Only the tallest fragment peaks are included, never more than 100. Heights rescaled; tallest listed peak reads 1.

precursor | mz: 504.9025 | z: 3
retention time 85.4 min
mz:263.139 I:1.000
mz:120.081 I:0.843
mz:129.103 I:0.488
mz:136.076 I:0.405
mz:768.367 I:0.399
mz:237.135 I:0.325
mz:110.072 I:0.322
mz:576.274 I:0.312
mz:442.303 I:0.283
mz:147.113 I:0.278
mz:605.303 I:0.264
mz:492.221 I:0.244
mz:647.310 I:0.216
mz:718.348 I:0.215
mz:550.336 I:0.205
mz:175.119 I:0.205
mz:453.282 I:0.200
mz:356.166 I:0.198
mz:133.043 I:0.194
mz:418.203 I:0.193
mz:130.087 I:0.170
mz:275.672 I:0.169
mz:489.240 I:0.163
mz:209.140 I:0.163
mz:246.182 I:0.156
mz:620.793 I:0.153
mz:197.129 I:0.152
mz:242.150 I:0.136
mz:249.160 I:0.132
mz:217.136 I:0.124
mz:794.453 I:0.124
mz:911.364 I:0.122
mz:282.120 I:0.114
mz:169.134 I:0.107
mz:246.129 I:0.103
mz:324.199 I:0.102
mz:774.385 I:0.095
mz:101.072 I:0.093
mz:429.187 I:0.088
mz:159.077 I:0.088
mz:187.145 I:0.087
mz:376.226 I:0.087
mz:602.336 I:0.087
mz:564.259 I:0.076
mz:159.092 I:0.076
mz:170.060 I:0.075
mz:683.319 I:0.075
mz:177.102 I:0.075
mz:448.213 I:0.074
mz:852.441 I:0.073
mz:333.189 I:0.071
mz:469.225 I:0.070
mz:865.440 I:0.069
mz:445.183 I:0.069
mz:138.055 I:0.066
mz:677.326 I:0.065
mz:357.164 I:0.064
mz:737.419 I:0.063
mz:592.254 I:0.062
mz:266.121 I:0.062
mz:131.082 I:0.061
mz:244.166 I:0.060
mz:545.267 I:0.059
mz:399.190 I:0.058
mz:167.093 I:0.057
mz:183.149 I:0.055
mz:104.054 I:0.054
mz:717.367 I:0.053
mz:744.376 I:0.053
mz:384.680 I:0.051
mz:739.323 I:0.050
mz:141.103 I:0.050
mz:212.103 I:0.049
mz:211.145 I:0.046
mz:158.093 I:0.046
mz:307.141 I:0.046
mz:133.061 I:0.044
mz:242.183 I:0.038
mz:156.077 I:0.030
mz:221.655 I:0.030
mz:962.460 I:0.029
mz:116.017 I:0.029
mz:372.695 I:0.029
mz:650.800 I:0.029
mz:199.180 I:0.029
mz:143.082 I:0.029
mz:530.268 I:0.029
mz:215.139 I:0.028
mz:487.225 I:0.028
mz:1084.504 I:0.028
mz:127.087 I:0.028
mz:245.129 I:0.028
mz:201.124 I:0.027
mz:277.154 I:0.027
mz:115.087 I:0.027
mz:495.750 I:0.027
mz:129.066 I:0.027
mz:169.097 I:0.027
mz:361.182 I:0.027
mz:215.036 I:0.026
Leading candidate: FSH(cam)YFGDC(cam)PVVK (confidence 0.70)
Ion assignments: 110.07 -> immonium H; 120.08 -> immonium F; 129.10 -> y1-H2O; 130.09 -> y1-NH3; 133.04 -> immonium C(cam); 136.08 -> immonium Y; 147.11 -> y1; 221.66 -> y4 2+; 246.18 -> y2; 429.19 -> b3; 442.30 -> y4; 445.18 -> internal-SH(cam)Y; 564.26 -> a4; 592.25 -> b4; 602.34 -> y5; 683.32 -> y11 2+; 717.37 -> y6; 739.32 -> b5; 774.39 -> y7; 911.36 -> b7; 1084.50 -> y9

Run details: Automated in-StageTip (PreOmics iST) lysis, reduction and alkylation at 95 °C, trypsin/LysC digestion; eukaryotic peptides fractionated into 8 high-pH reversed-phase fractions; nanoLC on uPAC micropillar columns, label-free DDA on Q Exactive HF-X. Conditions of this sample: organism: Gallus gallus; fraction: high-pH fraction 7. Peptides were produced with trypsin as the protease. Ions fragmented via HCD.